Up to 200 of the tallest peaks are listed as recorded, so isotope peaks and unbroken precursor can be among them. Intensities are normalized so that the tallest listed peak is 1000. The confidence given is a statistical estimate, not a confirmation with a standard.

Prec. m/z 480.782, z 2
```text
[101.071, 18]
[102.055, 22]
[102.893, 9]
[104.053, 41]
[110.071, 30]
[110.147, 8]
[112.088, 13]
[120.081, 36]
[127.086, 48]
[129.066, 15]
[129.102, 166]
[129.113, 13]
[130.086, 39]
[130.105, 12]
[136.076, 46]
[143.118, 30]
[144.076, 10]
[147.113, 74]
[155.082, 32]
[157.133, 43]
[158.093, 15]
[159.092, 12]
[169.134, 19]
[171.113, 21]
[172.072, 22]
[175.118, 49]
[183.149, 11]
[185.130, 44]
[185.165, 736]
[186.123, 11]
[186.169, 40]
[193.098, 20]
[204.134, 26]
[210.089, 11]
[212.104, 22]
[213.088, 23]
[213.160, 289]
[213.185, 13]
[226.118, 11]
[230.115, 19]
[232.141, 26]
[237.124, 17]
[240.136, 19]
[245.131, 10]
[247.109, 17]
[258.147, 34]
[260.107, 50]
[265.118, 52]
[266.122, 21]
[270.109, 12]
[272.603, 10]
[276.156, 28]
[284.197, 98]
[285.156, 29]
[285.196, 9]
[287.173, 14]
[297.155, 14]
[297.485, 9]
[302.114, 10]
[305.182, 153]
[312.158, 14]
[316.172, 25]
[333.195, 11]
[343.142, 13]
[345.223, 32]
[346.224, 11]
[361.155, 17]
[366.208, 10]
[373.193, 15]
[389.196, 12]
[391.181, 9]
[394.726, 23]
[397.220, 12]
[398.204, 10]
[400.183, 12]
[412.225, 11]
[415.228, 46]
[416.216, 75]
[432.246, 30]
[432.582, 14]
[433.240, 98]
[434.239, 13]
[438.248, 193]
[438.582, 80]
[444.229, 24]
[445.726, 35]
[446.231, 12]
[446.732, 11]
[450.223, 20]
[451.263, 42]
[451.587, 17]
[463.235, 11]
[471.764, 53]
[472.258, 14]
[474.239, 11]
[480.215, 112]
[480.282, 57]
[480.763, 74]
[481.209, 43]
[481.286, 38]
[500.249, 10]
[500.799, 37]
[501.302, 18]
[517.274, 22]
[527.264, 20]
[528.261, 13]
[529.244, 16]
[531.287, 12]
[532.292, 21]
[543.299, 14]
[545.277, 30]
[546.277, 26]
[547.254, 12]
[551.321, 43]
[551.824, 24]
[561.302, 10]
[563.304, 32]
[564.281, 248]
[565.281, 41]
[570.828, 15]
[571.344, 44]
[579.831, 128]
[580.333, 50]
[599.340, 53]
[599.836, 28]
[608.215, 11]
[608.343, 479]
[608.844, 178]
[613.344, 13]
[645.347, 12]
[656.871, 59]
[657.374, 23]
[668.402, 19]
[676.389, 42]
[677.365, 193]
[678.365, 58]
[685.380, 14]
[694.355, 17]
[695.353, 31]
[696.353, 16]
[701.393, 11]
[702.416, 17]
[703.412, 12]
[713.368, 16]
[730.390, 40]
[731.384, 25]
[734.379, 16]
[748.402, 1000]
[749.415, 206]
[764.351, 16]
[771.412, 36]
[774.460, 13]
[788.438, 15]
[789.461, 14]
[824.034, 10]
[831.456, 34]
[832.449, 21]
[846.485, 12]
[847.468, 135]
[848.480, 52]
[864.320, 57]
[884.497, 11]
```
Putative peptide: LVALMQTGK
Probability correct: 99%
Modifications: none | Share of listed intensity explained: 50% | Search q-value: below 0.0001 | Neutral mass: 959.549 Da | Order not shown by the fragments: none
Peaks accounted for:
immonium Q: 101.071
immonium M: 104.053
y1-H2O: 129.102
y1-NH3: 130.086
y1-H2O 13C: 130.105
internal-VA-CO: 143.118
y1: 147.113
internal-AL-CO: 157.133
internal-VA: 171.113
internal-AL: 185.130
a2: 185.165
y2-H2O: 186.123
a2 13C: 186.169
y2: 204.134
internal-QT-H2O: 212.104
b2: 213.160
internal-QT: 230.115
internal-LM: 245.131
internal-MQ: 260.107
b3: 284.197
y3-H2O: 287.173
y3: 305.182
internal-MQT-H2O: 343.142
internal-MQT: 361.155
internal-LMQ: 373.193
y4-H2O: 415.228
y4-NH3: 416.216
y4: 433.240
internal-ALMQ: 444.229
internal-LMQT: 474.239
y5-NH3: 547.254
y5: 564.281
y5 13C: 565.281
y6: 677.365
y6 13C: 678.365
y7-H2O: 730.390
y7: 748.402
y8: 847.468

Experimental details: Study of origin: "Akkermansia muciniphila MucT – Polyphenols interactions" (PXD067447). The sample was prepared from Akkermansia muciniphila ATCC BAA-835. Sample details: strain: MucT (ATCC BAA-835); material: cells; medium: basal medium; treatment: vehicle control; time: 12 h. The digesting enzyme was trypsin. Instrument: Orbitrap Exploris 480 (fragmentation by HCD).